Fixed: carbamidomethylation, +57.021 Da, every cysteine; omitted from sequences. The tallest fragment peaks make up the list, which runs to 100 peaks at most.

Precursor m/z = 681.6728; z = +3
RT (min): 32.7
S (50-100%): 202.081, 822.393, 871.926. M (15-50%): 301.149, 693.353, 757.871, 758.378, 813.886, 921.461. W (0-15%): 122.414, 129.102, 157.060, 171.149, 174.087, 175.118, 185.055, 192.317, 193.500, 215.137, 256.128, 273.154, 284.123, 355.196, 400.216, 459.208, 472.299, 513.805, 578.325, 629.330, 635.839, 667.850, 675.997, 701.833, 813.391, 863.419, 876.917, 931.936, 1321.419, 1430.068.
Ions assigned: 174.09 a2; 175.12 y1; 185.06 b2-NH3; 202.08 b2; 273.15 a3; 284.12 b3-NH3; 301.15 b3; 400.22 b4; 513.81 y9++; 578.33 y10++; 635.84 y11++; 676.00 prec-NH3+++; 693.35 y12++; 757.87 y13++; 758.38 y13++ M+1; 813.39 y14-H2O++; 813.89 y14-NH3++; 822.39 y14++; 863.42 y15-NH3++; 871.93 y15++; 921.46 y16++
Peptide call: SNVVEEDDELRSPTPLSR (confidence 0.99)
Chemical formula: C84H139N25O34; Precursor error: +2.4 ppm; Intensity explained: 83%; Precursor neutral mass: 2041.997 Da

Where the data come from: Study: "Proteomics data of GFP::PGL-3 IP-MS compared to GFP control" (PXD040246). The analysed material came from Caenorhabditis elegans. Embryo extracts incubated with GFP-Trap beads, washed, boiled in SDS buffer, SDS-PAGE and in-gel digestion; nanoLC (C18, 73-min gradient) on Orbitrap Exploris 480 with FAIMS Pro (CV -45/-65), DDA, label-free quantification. The sample: material: embryos; treatment: heat stress (26 °C); extract: GFP-Trap immunoprecipitation. Digestion: trypsin. Measured on Orbitrap Exploris 480 (HCD).